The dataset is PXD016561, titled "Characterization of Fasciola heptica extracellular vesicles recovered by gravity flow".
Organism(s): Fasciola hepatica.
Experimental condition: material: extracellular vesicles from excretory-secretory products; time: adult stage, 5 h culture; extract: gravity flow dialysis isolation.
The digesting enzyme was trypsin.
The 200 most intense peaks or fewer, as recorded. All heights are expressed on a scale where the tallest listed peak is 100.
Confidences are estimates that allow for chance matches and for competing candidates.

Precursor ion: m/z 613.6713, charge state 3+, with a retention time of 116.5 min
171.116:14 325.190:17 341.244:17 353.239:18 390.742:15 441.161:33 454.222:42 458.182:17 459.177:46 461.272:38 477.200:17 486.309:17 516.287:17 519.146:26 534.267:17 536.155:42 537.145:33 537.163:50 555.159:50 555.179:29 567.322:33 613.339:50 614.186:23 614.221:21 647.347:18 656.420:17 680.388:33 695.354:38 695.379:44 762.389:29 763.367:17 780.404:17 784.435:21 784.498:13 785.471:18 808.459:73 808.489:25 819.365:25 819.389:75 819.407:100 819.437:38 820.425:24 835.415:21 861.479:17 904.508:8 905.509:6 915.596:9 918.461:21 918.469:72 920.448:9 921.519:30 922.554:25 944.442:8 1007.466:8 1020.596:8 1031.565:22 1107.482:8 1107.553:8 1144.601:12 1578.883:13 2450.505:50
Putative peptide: QIPVQEILVGDIC(cam)QVK
Match confidence: 0.90
Modified residues: carbamidomethylation on C13 | Chemical formula: C81H139N21O25S | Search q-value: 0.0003 | Neutral mass: 1837.992 Da
Labelled peaks: 819.407 y7 | 808.459 b7 | 918.469 y8 | 695.379 b6 | 762.389 y6 | 1031.565 y9 | 647.347 y5 | 325.190 internal-PVQ | 516.287 y9^2 | 534.267 y4 | 904.508 b8-NH3 | 1020.596 b9 | 905.509 b8-NH3 isotope